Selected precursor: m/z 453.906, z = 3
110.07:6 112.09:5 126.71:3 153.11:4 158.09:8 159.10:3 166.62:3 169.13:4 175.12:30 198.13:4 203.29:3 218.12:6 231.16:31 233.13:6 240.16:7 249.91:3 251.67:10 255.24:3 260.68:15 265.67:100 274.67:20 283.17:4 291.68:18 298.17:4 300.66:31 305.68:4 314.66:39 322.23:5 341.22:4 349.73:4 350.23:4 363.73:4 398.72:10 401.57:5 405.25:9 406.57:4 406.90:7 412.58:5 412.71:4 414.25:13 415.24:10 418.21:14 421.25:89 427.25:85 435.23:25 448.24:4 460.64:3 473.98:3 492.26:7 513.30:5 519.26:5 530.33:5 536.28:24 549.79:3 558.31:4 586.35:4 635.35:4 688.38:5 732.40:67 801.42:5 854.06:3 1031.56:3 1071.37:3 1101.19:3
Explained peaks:
- 175.12: y1 +R
- 435.23: y3 +PY
- 218.12: y3^2+
- 536.28: y4 +T
- 635.35: y5 +V
- 732.40: y6 +P
- 231.16: b1^2+ +(itraq8)-R
- 314.66: b2^2+ +S(ph)
- 412.71: b4^2+ +PV
- 158.09: y1-NH3
- 418.21: y3-NH3
- 519.26: y4-NH3
- 801.42: y7-H3PO4
- 530.33: b2-H3PO4
- 265.67: b2-H3PO4^2+
- 363.73: b4-H3PO4^2+
- 414.25: b5-H3PO4^2+
- 421.25: p-H3PO4^3+
- 298.17: PVT internal
- 112.09: Imm-R-NH3
Peptide call: (itraq8)-RS(ph)PVTPYR [near certain, 99%]
Calculated mass: 1358.7015 Da; Share of listed intensity explained: 58%; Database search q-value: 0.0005; Species: Phaeodactylum tricornutum; Precursor neutral mass: 1358.696 Da; Stretches of unproven order: P6-Y7

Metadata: The sample under study is from Phaeodactylum tricornutum. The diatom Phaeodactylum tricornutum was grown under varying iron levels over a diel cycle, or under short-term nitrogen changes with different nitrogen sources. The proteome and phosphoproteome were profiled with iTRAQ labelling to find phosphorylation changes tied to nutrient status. Enzyme used for proteolysis: trypsin. Instrument for these spectra: LTQ Orbitrap Velos.